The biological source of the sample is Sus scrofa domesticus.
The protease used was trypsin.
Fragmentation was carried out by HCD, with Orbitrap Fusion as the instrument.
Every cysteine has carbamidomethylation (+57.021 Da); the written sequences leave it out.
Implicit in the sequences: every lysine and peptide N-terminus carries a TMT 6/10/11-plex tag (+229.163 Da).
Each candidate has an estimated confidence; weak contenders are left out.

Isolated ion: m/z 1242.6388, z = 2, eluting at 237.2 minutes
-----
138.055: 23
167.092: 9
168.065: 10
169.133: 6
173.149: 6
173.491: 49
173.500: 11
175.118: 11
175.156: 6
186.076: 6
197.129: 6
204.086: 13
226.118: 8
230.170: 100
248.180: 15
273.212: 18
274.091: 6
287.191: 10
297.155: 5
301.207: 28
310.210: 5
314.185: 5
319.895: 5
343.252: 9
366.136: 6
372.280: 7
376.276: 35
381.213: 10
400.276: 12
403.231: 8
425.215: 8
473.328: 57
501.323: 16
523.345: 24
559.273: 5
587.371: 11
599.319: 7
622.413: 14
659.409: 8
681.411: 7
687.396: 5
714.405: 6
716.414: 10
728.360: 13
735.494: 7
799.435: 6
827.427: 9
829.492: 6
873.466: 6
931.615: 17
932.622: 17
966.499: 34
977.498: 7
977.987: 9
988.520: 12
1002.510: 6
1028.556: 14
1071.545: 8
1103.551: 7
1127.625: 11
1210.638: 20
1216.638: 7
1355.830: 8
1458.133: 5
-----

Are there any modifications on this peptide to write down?
Reportable modification: yes; oxidation on M10.

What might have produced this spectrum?
GITWGEETLM[+15.9949]EYLENPK 99%

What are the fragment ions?
cleaved tag: 230.170
b1: 287.191
a2: 372.280
y1: 376.276
b2: 400.276
y2: 473.328
b3: 501.323
y3: 587.371
a4: 659.409
b4: 687.396
y4: 716.414
y5: 829.492
b6: 873.466
b7: 1002.510
b8: 1103.551
precursor-CH4SO²⁺: 1210.638
b9: 1216.638
Probably co-isolated: APPSVFAEVPQAQPVLVFK (2+, m/z 1241.73): y2 523.345, y3 622.413, b5 681.411, y4 735.494, y6 931.615, b8 1028.556, b9 1127.625, y10 1355.830